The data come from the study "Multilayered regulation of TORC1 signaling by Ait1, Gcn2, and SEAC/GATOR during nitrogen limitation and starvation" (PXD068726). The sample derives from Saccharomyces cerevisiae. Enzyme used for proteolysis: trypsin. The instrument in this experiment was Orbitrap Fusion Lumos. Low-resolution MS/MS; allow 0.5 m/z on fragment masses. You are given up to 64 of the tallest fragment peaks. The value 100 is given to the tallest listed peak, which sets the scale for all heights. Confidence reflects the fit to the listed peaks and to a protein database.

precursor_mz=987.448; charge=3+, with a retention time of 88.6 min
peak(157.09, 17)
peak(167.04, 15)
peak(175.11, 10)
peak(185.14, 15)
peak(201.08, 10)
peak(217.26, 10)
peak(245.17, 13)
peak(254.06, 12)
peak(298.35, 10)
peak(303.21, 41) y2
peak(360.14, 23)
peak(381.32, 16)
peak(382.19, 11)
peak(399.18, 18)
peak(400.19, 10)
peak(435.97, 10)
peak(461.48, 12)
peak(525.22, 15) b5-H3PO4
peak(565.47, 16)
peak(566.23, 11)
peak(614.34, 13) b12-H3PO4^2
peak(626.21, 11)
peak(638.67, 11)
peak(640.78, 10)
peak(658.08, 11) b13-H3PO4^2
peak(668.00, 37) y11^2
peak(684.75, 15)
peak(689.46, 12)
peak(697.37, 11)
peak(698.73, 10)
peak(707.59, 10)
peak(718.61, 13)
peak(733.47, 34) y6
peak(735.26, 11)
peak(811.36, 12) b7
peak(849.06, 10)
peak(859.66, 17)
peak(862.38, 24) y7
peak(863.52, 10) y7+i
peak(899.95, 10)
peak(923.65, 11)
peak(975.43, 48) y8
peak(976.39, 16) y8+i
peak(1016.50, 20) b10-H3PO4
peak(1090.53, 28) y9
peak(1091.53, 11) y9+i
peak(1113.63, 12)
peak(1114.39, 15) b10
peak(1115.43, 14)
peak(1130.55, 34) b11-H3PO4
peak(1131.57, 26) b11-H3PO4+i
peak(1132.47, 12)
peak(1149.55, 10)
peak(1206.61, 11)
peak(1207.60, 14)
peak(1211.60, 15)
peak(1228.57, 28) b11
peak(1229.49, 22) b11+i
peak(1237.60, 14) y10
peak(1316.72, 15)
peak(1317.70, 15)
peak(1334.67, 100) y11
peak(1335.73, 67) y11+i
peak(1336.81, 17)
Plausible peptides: {"NRANS[Phospho]STSSENPSLTPFDIESNNDRK": "low, 45%", "NRANSS[Phospho]TSSENPSLTPFDIESNNDRK": "very low, 20%", "NRANSST[Phospho]SSENPSLTPFDIESNNDRK": "very low, 15%", "NRANSSTS[Phospho]SENPSLTPFDIESNNDRK": "very low, 10%"}
The fragments leave the site open.
Protein match: Heat shock transcription factor (HSF1, P10961)
Protein positions: 541-566
Taxon: Saccharomyces cerevisiae